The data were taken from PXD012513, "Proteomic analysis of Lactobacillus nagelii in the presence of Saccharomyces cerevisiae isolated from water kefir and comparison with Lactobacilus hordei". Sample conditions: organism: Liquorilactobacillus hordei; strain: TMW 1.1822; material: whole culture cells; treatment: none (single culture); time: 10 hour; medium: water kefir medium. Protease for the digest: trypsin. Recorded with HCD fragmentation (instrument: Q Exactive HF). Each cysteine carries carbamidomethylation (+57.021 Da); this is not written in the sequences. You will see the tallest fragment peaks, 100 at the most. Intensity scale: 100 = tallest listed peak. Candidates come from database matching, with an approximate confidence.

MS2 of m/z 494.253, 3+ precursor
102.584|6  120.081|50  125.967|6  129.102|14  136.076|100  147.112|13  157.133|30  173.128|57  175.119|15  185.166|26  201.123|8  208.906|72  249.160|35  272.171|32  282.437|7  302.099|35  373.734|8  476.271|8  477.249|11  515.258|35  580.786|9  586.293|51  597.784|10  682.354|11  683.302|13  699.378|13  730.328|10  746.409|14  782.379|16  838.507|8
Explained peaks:
mz,ion
175.119,y1 +R
272.171,y2 +P
515.258,y4 +NE
586.293,y5 +A
699.378,y6 +L
683.302,b5
782.379,b6 +V
682.354,y6-17
120.081,imm. F
136.076,imm. Y
Proposed peptide: KYFDEVLANEPR (very strong)
Modified residues: none; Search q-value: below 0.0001; Organism: Liquorilactobacillus hordei; Precursor neutral mass: 1479.737 Da; Order not shown by the fragments: K1-E5, N9-E10